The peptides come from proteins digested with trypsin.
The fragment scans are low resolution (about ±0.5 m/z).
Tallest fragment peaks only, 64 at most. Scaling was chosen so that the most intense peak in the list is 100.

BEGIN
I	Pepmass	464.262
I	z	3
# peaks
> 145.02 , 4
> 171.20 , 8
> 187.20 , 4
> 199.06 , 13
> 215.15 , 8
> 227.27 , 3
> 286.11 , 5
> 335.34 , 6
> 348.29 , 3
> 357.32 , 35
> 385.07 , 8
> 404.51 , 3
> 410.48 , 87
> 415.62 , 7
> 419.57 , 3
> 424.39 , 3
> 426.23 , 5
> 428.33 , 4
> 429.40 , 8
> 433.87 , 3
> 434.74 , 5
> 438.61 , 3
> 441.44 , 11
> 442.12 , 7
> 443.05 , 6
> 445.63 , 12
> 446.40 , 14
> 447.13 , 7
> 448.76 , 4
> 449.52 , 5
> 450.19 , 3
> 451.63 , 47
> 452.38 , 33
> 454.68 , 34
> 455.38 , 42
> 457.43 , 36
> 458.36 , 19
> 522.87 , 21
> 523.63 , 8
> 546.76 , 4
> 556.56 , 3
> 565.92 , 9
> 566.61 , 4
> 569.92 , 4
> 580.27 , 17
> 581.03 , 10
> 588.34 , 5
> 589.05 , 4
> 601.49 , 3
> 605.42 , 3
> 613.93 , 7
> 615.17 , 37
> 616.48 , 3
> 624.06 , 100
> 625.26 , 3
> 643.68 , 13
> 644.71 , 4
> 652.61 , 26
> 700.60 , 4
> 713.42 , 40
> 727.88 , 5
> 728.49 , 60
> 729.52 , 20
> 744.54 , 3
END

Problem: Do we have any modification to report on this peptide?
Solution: Nope.

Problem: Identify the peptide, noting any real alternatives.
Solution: {"SGSDYIVVGRPIK": "99%"}

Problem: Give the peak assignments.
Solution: 145.02 -> b2, 335.34 -> y6++, 357.32 -> y3, 385.07 -> y7++, 441.44 -> y8++, 522.87 -> y9++, 580.27 -> y10++, 624.06 -> y11++, 652.61 -> y12++